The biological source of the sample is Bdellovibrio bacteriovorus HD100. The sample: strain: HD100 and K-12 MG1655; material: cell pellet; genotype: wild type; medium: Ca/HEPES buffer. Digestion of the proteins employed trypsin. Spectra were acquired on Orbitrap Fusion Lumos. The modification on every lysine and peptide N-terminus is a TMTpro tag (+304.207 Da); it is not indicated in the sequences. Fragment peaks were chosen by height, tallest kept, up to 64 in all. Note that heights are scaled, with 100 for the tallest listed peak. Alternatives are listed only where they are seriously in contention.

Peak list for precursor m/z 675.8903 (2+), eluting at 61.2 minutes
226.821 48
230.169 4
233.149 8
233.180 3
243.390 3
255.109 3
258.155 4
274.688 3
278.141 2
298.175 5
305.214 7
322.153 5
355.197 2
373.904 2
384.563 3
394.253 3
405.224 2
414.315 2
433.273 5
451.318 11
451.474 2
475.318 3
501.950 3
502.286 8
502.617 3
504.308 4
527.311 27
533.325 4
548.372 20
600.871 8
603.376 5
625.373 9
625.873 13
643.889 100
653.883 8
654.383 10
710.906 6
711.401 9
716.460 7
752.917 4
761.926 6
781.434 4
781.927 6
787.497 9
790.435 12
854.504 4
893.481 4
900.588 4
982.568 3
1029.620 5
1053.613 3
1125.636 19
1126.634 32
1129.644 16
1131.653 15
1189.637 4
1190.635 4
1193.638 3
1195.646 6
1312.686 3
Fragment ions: 322.153 -> y(2); 433.273 -> b(1); 504.308 -> b(2); 603.376 -> b(3); 787.497 -> b(5); 900.588 -> b(6); 1029.620 -> b(7); 258.155 -> y(2)-CH4SO; 854.504 -> y(8)-CH4SO; 643.889 -> p-CH4SO^2+; 305.214 -> tag ion
ID: QAVAILEM[Oxidation]R (confidence 0.90)
Formula: C52[13C]7H104N14[15N]2O17S
Monoisotopic mass: 1349.7662 Da
Backbone bonds with an ion: 6 of 8
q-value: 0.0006
Protein match: DNA gyrase subunit A (gyrA, Q6MRR7)
Organism: Bdellovibrio bacteriovorus
Measured neutral mass: 1349.766 Da